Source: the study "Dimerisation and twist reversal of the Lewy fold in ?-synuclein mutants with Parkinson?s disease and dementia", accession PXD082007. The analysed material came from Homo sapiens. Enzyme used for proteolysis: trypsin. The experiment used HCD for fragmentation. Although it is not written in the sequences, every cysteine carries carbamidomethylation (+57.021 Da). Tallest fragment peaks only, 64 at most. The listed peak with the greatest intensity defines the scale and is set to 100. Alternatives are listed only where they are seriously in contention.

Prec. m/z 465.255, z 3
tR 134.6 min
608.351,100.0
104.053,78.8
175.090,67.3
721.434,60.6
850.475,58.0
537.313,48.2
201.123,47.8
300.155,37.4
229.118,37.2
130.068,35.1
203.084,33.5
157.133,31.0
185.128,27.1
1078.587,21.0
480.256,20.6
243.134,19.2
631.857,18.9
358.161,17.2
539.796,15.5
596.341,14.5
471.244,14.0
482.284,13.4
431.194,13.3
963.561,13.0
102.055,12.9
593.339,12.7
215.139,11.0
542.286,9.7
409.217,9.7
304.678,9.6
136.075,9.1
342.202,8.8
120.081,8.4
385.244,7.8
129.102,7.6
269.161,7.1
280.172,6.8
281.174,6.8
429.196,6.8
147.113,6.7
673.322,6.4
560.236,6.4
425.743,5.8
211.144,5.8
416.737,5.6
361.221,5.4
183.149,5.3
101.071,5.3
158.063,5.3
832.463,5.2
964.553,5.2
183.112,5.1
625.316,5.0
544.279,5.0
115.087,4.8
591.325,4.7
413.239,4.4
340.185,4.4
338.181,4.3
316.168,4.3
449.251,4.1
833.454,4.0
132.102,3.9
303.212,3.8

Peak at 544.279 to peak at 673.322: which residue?
Gap of 129.043 observed, consistent with residue mass 129.043 for glutamate (E).

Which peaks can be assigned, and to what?
147.113 -> y1, 303.212 -> y2, 537.313 -> y4, 269.161 -> y4++, 608.351 -> y5, 304.678 -> y5++, 721.434 -> y6, 361.221 -> y6++, 850.475 -> y7, 425.743 -> y7++, 963.561 -> y8, 482.284 -> y8++, 1078.587 -> y9, 539.796 -> y9++, 596.341 -> y10++, 631.857 -> y11++, 203.084 -> b2, 316.168 -> b3, 431.194 -> b4, 544.279 -> b5, 673.322 -> b6, 129.102 -> y1-H2O, 449.251 -> y3-NH3, 591.325 -> y5-NH3, 832.463 -> y7-H2O, 833.454 -> y7-NH3, 416.737 -> y7-H2O++, 175.090 -> a2, 157.133 -> internal-AL-CO, 185.128 -> internal-AL, 201.123 -> internal-LD-CO, 215.139 -> internal-IE-CO, 229.118 -> internal-LD, 243.134 -> internal-IE, 300.155 -> internal-ALD, 342.202 -> internal-LDI, 358.161 -> internal-DIE, 413.239 -> internal-ALDI, 471.244 -> internal-LDIE, 102.055 -> E immonium, 104.053 -> M immonium, 136.075 -> Y immonium

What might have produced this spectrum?
1. MALDIEIAAYRK - 99%

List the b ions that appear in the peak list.
b2, b3, b4, b5 and b6.

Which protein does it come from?
Alpha-internexin (INA, Q16352), residues 387 to 398 (shared; other genes: 3).

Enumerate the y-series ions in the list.
y1, y2, y4, y5, y6, y7, y8, y9, y10 and y11.

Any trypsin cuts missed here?
1: after R11.